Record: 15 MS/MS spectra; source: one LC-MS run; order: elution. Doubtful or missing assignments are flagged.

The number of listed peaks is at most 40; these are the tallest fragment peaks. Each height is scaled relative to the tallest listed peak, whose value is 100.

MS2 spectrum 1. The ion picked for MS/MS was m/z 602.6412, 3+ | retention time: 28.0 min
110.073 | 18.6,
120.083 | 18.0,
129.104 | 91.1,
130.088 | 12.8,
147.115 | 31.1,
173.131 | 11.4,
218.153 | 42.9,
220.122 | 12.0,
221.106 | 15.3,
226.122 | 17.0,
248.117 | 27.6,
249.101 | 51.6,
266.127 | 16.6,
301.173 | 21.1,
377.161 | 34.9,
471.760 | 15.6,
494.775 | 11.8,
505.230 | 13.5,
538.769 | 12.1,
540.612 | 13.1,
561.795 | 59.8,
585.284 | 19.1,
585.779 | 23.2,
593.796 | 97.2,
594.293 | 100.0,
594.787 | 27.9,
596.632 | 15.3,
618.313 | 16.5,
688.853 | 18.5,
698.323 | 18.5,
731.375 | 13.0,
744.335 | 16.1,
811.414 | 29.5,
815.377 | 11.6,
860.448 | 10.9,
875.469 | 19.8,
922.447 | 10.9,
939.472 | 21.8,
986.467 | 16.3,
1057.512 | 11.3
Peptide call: ANDKEEQFNKPEVTR as its M+1 isotope [low, 45%] or GTMQETVAKEQIEDVK [very low, 15%]
Observed mass: 1804.902 Da (M+1 peak)
Peak labels, taking the likeliest candidate: 120.08 (imm(F)), 301.17 (y5^2+), 596.63 (precursor-NH3^3+), 688.85 (y11^2+)

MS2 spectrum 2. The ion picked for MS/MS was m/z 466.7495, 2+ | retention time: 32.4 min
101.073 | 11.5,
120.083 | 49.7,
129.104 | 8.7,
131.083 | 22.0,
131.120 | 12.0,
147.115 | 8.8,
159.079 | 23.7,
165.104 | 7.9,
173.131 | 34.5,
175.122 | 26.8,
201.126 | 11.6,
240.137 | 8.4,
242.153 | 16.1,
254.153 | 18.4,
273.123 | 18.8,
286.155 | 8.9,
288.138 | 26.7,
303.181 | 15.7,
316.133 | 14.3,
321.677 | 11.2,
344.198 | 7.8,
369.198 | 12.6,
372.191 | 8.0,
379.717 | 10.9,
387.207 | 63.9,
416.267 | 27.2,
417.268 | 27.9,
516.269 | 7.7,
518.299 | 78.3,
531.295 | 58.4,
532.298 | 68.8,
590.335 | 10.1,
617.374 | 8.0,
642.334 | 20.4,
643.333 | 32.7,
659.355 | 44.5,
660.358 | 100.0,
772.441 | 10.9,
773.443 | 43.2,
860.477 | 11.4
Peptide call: no confident match
Observed mass: 931.484 Da

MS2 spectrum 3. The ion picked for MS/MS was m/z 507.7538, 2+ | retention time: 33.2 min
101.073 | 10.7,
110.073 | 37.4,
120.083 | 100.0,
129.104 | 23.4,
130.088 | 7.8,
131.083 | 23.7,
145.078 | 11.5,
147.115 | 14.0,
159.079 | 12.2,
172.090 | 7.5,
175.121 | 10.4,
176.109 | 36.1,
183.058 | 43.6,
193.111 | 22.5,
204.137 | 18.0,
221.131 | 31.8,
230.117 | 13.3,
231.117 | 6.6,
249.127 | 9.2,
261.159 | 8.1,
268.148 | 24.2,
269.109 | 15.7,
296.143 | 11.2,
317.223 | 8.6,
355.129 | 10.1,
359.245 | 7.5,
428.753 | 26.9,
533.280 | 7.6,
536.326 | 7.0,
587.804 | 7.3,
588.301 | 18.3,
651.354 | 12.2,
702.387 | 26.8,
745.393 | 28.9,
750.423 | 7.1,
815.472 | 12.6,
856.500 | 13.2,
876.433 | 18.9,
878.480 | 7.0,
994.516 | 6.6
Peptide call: HMGVDDALR as its M+1 isotope [medium, 70%]
Observed mass: 1013.493 Da (M+1 peak)
Peak labels: 110.07 (imm(H)), 175.12 (y1), 269.11 (b2), 359.25 (y3), 745.39 (y7), 876.43 (y8)

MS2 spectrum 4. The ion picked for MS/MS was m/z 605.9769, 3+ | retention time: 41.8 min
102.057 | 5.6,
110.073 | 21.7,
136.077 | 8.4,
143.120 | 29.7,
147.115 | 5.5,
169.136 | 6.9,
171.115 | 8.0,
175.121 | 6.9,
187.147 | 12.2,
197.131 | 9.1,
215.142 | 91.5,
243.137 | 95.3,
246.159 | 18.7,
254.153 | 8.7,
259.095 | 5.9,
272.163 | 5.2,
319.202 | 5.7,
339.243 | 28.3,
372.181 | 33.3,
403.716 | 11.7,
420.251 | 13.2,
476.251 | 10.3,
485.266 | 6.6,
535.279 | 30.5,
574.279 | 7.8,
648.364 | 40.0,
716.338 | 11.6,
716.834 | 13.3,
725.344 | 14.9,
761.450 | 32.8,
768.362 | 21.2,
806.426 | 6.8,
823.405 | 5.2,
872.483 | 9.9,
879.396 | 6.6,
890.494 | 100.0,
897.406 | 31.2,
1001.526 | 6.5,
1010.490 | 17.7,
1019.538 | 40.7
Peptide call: GITINT[Dehydrated]SHIEYETEAR [low, 50%] or GITINTS[Dehydrated]HIEYETEAR [very low, 30%] or GIT[Dehydrated]INTSHIEYETEAR [very low, 5%]
Observed mass: 1814.909 Da
Peak labels, taking the likeliest candidate: 102.06 (imm(E)), 110.07 (imm(H)), 136.08 (imm(Y)), 143.12 (a2), 171.12 (b2), 175.12 (y1), 246.16 (y2), 254.15 (b3-H2O), 272.16 (b3), 403.72 (b8^2+), 476.25 (y4), 574.28 (y9^2+), 716.34 (y12^2+), 716.83 (y12^2+ iso1), 768.36 (y6), 806.43 (b8), 823.41 (y14^2+), 879.40 (y7-H2O), 897.41 (y7), 1010.49 (y8)

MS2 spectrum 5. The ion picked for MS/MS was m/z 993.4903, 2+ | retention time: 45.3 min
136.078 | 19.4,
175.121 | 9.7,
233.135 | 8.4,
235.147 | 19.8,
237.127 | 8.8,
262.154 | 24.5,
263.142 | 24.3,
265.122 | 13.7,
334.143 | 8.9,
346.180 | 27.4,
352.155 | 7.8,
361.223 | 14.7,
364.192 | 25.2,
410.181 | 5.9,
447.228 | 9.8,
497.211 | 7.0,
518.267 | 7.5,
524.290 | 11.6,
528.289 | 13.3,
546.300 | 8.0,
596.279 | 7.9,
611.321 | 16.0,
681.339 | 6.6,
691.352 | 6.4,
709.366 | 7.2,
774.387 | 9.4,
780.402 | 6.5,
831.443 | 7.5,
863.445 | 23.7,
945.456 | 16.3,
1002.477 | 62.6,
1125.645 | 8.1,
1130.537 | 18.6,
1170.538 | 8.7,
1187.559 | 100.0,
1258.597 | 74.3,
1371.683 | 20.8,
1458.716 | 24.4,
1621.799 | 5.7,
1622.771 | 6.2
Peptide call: VYTYSLAGQGGNYSYVSR as its M+1 isotope [high, 99%]
Bond coverage: 15 of 17
Observed mass: 1984.966 Da (M+1 peak)
Peak labels: 136.08 (imm(Y)), 175.12 (y1), 235.15 (a2), 237.13 (int. YT-CO), 262.15 (y2), 263.14 (b2), 265.12 (int. YT), 334.14 (int. TYS-H2O), 346.18 (b3-H2O), 352.16 (int. TYS), 361.22 (y3), 364.19 (b3), 524.29 (y4), 596.28 (b5-H2O), 611.32 (y5), 709.37 (b6-H2O), 774.39 (y6), 780.40 (b7-H2O), 945.46 (y8), 1002.48 (y9), 1130.54 (y10), 1170.54 (y11-NH3), 1187.56 (y11), 1258.60 (y12), 1371.68 (y13), 1458.72 (y14)

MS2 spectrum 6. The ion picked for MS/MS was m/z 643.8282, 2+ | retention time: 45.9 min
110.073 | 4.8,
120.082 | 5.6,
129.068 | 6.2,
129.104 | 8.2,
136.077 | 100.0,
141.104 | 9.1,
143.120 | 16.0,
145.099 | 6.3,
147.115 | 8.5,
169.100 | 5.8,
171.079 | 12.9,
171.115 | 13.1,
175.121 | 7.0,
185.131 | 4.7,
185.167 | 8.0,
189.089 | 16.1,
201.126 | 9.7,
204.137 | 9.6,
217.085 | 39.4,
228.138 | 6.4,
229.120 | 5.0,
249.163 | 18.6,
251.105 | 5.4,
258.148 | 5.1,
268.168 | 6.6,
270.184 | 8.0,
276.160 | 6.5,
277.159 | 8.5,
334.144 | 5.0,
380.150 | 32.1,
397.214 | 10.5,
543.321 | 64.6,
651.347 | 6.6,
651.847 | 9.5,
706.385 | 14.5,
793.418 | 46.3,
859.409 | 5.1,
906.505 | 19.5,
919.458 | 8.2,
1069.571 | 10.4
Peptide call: TDYLSYPGIEK as its M+1 isotope [high, 99%]
Bond coverage: 7 of 10
Observed mass: 1285.642 Da (M+1 peak)
Peak labels: 129.10 (y1-H2O), 136.08 (imm(Y)), 143.12 (int. GI-CO), 147.12 (y1), 171.12 (int. GI), 189.09 (a2), 201.13 (int. LS), 217.09 (b2), 249.16 (int. YL-CO), 251.11 (int. SY), 258.15 (y2-H2O), 268.17 (int. PGI), 276.16 (y2), 277.16 (int. YL), 380.15 (b3), 397.21 (y7^2+), 543.32 (y5), 706.39 (y6), 793.42 (y7), 906.51 (y8), 1069.57 (y9)

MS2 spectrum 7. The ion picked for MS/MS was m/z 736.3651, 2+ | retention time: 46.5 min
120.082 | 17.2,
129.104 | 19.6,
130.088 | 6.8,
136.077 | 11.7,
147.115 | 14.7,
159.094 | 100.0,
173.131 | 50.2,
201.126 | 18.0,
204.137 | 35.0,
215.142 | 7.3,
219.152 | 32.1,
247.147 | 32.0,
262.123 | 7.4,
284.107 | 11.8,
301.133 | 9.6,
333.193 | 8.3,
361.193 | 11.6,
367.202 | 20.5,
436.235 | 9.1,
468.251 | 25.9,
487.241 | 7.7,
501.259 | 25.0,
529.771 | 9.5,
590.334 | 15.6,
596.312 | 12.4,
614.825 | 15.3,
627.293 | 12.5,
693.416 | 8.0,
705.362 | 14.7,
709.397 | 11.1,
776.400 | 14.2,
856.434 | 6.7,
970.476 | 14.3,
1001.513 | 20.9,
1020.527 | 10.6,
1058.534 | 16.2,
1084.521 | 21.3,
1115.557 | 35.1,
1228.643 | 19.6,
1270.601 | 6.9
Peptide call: SLWNNM[Oxidation]LQTYGK as its M+1 isotope [high, 99%]
Bond coverage: 10 of 11
Observed mass: 1470.716 Da (M+1 peak)
Peak labels: 129.10 (y1-H2O), 130.09 (y1-NH3), 136.08 (imm(Y)), 147.12 (y1), 159.09 (imm(W)), 173.13 (a2), 201.13 (b2), 204.14 (y2), 301.13 (int. WN), 367.20 (y3), 468.25 (y4), 596.31 (y5), 627.29 (y10-NH3^2+), 709.40 (y6), 856.43 (y7), 970.48 (y8), 1020.53 (y9-CH4SO), 1084.52 (y9), 1270.60 (y10)

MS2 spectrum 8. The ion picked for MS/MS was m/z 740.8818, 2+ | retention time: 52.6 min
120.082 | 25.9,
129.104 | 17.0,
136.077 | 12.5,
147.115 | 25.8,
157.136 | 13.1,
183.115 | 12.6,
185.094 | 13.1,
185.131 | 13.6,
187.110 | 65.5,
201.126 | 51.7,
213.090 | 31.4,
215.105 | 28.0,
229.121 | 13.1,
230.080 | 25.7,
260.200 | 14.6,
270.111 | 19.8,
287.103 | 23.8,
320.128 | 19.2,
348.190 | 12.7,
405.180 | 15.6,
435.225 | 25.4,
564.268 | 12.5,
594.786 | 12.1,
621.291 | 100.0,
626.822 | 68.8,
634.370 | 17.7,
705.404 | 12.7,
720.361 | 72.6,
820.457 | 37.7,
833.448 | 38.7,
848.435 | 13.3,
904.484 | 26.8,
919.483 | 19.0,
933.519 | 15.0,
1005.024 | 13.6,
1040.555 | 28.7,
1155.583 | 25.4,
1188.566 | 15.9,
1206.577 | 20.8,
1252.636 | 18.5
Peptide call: EVPDGYANN[Deamidated]FLIK [low, 50%] or EVPDGYAN[Deamidated]NFLIK [low, 45%]
Observed mass: 1479.749 Da
Peak labels, taking the likeliest candidate: 120.08 (imm(F)), 129.10 (y1-H2O), 136.08 (imm(Y)), 147.12 (y1), 201.13 (a2), 229.12 (b2), 260.20 (y2), 270.11 (int. PDG), 626.82 (y11^2+), 1040.56 (y9), 1155.58 (y10), 1252.64 (y11)

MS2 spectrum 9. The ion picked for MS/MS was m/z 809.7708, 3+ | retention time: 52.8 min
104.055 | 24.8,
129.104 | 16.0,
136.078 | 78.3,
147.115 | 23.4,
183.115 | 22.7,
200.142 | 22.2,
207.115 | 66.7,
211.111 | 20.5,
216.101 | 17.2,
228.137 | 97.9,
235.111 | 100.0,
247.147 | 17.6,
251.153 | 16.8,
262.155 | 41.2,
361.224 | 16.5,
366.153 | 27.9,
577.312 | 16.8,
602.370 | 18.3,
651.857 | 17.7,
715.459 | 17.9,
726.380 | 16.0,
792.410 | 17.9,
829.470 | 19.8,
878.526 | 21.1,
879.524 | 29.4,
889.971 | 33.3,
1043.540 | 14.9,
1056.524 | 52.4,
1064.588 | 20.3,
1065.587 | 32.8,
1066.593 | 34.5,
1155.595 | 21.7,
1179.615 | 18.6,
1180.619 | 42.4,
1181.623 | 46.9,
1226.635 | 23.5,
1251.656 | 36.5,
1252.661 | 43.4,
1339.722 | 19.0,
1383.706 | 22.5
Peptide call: LNLDTTNTTILAVGGNGADFYKK as its M+1 isotope [fairly high, 90%]
Bond coverage: 7 of 22
Observed mass: 2426.291 Da (M+1 peak)
Peak labels: 129.10 (y1-H2O), 136.08 (imm(Y)), 147.12 (y1), 200.14 (a2), 211.11 (b2-NH3), 228.14 (b2), 1043.54 (y20^2+), 1056.52 (y10), 1155.60 (y11), 1226.64 (y12), 1339.72 (y13)

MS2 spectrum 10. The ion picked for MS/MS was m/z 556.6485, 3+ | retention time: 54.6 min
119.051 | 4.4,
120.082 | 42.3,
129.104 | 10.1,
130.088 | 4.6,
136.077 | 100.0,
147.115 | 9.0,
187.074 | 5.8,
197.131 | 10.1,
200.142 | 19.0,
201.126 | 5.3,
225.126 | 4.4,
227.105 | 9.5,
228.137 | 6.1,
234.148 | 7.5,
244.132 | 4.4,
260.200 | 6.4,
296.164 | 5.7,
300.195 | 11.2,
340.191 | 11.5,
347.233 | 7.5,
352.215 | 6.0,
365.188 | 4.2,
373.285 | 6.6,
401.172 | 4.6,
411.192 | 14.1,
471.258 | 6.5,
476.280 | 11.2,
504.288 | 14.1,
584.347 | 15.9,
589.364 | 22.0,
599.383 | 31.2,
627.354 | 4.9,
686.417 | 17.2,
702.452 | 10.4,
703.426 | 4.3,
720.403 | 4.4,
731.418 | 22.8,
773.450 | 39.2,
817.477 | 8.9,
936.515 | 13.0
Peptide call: NIKDLFYSSPEILK as its M+1 isotope [high, 99%]
Bond coverage: 10 of 13
Observed mass: 1666.924 Da (M+1 peak)
Peak labels: 120.08 (imm(F)), 129.10 (y1-H2O), 130.09 (y1-NH3), 136.08 (imm(Y)), 147.12 (y1), 200.14 (a2), 227.11 (int. PE), 228.14 (b2), 244.13 (int. KD), 260.20 (y2), 300.20 (y5^2+), 340.19 (int. PEI), 373.29 (y3), 401.17 (int. SSPE), 471.26 (b4), 504.29 (int. KDLF), 584.35 (b5), 599.38 (y5), 686.42 (y6), 703.43 (a6), 720.40 (y12^2+), 731.42 (b6), 773.45 (y7), 936.52 (y8)

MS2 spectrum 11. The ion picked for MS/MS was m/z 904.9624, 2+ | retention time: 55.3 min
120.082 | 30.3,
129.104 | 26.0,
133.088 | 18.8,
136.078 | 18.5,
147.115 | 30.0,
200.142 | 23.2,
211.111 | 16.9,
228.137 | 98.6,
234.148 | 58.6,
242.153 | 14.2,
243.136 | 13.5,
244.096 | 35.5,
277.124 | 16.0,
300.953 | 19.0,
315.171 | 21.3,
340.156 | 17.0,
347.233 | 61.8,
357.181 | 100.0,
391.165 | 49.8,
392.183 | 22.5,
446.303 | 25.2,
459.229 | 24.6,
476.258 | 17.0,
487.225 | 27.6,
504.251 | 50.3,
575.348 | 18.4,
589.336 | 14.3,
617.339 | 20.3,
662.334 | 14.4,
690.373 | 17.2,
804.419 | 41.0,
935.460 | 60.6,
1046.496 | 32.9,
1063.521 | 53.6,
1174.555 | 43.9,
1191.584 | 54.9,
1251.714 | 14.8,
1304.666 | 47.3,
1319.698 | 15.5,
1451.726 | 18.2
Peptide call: LNEFLQQMNDEVLSK as its M+1 isotope [high, 99%]
Bond coverage: 13 of 14
Observed mass: 1807.910 Da (M+1 peak)
Peak labels: 120.08 (imm(F)), 129.10 (y1-H2O), 147.12 (y1), 200.14 (a2), 211.11 (b2-NH3), 228.14 (b2), 234.15 (y2), 242.15 (int. LQ), 244.10 (int. NE), 277.12 (int. EF), 340.16 (b3-NH3), 347.23 (y3), 357.18 (b3), 391.17 (int. NEF), 446.30 (y4), 459.23 (y8-H2O^2+), 476.26 (a4), 487.23 (b4-NH3), 504.25 (b4), 575.35 (y5), 617.34 (b5), 690.37 (y6), 804.42 (y7), 935.46 (y8), 1046.50 (y9-NH3), 1063.52 (y9), 1174.56 (y10-NH3), 1191.58 (y10), 1304.67 (y11), 1451.73 (y12)

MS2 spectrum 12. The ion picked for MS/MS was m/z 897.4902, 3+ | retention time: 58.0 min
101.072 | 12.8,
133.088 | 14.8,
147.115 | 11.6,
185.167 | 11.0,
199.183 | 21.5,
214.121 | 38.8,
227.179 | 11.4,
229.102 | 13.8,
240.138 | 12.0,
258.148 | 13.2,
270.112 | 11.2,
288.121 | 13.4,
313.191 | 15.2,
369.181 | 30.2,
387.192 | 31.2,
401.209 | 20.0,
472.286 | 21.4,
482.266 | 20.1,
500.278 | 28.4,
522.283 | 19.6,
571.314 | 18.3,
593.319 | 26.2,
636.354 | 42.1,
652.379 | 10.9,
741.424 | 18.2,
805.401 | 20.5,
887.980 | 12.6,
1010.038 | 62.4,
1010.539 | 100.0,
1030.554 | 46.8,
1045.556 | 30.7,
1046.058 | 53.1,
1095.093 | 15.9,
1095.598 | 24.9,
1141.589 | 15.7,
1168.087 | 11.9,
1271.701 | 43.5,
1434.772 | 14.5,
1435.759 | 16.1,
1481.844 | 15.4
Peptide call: VGTEIVAPMVGTVYLQPKPDAPMFK as its M+2 isotope [high, 99%]
Bond coverage: 12 of 24
Observed mass: 2689.449 Da (M+2 peak)
Peak labels: 101.07 (imm(Q)), 147.12 (y1), 229.10 (int. PM), 240.14 (b3-H2O), 258.15 (b3), 270.11 (int. GTE-H2O), 288.12 (int. GTE), 369.18 (b4-H2O), 387.19 (b4), 401.21 (int. GTEI), 472.29 (a5), 482.27 (b5-H2O), 500.28 (b5), 522.28 (y4), 593.32 (y5), 636.35 (y11^2+), 652.38 (b7-H2O), 805.40 (y7), 1010.04 (y18^2+), 1010.54 (y18^2+ iso1), 1030.55 (y9), 1045.56 (y19^2+), 1046.06 (y19^2+ iso1), 1095.09 (y20^2+), 1095.60 (y20^2+ iso1), 1141.59 (y10-NH3), 1271.70 (y11), 1434.77 (y12)

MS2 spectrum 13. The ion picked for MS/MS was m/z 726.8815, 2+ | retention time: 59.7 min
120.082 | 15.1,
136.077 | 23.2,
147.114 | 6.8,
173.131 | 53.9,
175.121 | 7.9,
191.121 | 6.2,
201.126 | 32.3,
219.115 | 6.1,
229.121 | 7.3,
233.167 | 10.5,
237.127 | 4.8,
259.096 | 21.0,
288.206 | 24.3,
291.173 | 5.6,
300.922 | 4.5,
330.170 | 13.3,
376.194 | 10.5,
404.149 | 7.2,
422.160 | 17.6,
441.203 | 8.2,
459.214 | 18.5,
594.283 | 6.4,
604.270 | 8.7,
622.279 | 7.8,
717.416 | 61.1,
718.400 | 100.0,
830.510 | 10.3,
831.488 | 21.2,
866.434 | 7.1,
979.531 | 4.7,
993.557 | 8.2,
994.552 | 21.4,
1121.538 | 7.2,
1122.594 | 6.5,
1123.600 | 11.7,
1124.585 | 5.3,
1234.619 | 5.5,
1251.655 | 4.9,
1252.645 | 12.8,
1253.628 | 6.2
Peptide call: SIEEYIPFAN[Deamidated]LR [fairly high, 95%]
Bond coverage: 7 of 11
Observed mass: 1451.748 Da
Peak labels: 120.08 (imm(F)), 136.08 (imm(Y)), 173.13 (a2), 175.12 (y1), 191.12 (int. FA-CO), 201.13 (b2), 219.12 (int. FA), 229.12 (int. N[Deamidated]L), 259.10 (int. EE), 288.21 (y2), 330.17 (b3), 404.15 (int. EEY-H2O), 422.16 (int. EEY), 441.20 (b4-H2O), 459.21 (b4), 594.28 (a5), 604.27 (b5-H2O), 622.28 (b5), 718.40 (y6), 831.49 (y7), 994.55 (y8), 1123.60 (y9), 1234.62 (y10-H2O), 1252.65 (y10)

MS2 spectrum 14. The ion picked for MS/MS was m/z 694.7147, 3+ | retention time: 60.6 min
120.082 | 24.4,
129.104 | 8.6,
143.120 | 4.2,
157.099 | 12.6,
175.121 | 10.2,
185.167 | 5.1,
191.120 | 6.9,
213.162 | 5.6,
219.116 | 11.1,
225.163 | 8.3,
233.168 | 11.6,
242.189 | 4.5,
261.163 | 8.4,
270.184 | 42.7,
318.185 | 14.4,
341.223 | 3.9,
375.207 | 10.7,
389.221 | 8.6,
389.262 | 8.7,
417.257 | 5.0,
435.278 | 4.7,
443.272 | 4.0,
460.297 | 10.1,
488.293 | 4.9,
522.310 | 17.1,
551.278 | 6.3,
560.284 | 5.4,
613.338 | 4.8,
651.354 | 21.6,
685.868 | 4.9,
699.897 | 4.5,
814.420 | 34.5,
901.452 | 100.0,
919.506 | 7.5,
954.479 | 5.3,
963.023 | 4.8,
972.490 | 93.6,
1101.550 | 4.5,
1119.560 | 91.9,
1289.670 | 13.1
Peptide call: GVSPDNLIELLNLDQERR as its M+1 isotope [low, 60%]
Observed mass: 2081.122 Da (M+1 peak)
Peak labels: 129.10 (a2), 157.10 (b2), 175.12 (y1), 613.34 (y15^3+), 699.90 (y11^2+), 919.51 (y15^2+), 963.02 (y16^2+)

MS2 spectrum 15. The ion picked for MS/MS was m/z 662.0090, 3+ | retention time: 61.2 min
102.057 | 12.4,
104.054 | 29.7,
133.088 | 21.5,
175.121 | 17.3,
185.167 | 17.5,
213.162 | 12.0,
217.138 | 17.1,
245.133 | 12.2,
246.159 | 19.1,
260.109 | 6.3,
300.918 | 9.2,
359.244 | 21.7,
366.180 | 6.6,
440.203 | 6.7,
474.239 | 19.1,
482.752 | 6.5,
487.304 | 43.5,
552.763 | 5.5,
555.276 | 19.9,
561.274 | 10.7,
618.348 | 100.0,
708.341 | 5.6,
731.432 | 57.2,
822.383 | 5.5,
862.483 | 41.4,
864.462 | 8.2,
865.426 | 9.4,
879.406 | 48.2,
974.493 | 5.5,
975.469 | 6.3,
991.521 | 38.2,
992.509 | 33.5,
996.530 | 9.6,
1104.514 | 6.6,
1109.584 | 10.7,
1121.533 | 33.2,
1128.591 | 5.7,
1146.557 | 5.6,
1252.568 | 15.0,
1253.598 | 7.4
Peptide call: LDHLNDNGLEMLMQIAR as its M+1 isotope [high, 99%]
Bond coverage: 12 of 16
Observed mass: 1983.005 Da (M+1 peak)
Peak labels: 102.06 (imm(E)), 104.05 (imm(M)), 175.12 (y1), 217.14 (int. ML-CO), 245.13 (int. ML), 246.16 (y2), 260.11 (int. MQ), 359.24 (y3), 366.18 (b3), 440.20 (b8^2+), 487.30 (y4), 552.76 (b10-NH3^2+), 561.27 (b10^2+), 618.35 (y5), 708.34 (b6), 731.43 (y6), 822.38 (b7), 862.48 (y7), 879.41 (b8), 974.49 (y8-NH3), 975.47 (b9-NH3), 991.52 (y8), 1104.51 (b10-NH3), 1121.53 (b10), 1252.57 (b11)

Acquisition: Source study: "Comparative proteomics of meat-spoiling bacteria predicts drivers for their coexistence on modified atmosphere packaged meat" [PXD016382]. Recorded for this sample: material: bacterial cells; medium: meat simulation medium; time: exponential growth phase. The proteins had been digested by trypsin. Fragmentation was carried out by HCD, with Q Exactive HF-X as the instrument.